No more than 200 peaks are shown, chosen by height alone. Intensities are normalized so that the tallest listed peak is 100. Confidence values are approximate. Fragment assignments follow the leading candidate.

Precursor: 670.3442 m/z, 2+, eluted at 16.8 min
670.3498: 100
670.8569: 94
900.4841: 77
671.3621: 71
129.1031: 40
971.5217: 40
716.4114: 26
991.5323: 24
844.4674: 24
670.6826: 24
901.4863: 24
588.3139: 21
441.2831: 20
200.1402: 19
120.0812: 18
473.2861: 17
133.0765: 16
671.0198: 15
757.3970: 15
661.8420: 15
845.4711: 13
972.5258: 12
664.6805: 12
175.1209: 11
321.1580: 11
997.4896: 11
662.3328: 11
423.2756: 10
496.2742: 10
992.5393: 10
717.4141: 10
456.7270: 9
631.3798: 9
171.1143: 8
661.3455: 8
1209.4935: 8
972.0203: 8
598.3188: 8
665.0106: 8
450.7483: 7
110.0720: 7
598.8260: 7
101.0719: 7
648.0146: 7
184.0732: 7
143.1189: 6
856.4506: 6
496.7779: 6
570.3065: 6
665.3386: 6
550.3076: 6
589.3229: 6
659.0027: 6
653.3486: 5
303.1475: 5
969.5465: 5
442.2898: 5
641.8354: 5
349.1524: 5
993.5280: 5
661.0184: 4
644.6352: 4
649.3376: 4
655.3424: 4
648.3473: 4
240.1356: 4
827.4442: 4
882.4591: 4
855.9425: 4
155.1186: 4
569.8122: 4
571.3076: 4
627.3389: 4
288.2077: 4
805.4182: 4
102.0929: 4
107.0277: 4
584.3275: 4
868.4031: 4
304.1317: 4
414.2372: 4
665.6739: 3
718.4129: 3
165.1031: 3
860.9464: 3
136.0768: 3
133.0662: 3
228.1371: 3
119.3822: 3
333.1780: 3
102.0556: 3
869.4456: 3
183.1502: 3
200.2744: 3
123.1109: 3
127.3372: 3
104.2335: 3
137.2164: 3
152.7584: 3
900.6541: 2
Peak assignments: {"175.1209": "y1", "288.2077": "y2", "473.2861": "y4", "588.3139": "y5", "716.4114": "y6", "844.4674": "y7", "991.5323": "y8", "496.2742": "y8^2+", "569.8122": "y9^2+", "598.3188": "y10^2+", "641.8354": "y11^2+", "349.1524": "b4", "570.3065": "y5-H2O", "827.4442": "y7-NH3", "184.0732": "b3-H2O", "321.1580": "a4", "661.3455": "prec-H2O^2+", "661.8420": "prec-NH3^2+", "670.3498": "prec^2+", "101.0719": "immonium Q", "120.0812": "immonium F", "496.7779": "y8^2+ isotope", "571.3076": "y5-H2O isotope", "589.3229": "y5 isotope", "598.8260": "y10^2+ isotope", "670.8569": "prec^2+ isotope", "671.3621": "prec^2+ 2nd isotope", "717.4141": "y6 isotope", "718.4129": "y6 2nd isotope", "845.4711": "y7 isotope", "992.5393": "y8 isotope"}
Peptide matches:
1) GSGFFQKDGQIR [0.99]
PTMs: none | Theoretical neutral mass: 1338.6680 Da | Explained intensity: 49% | Backbone bonds with an ion: 10 of 11 | Organism: Acididesulfobacillus acetoxydans | Neutral mass: 1338.674 Da
Apparently also in the isolation window: GLAKAPGDTELLR (2+), giving b2 171.1143, b5 441.2831, y5 631.3798, y8 900.4841, y9 971.5217

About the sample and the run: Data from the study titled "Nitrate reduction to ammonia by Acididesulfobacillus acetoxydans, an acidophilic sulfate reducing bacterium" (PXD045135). Material from Acididesulfobacillus acetoxydans was analysed. Conditions of this sample: strain: DSM 29876; material: cells; medium: anoxic basal medium with glycerol and yeast extract; time: mid-exponential phase; treatment: sulfate as electron acceptor (20 mM sulfate). Enzyme used for proteolysis: trypsin. Recorded with HCD fragmentation (instrument: Orbitrap Exploris 480).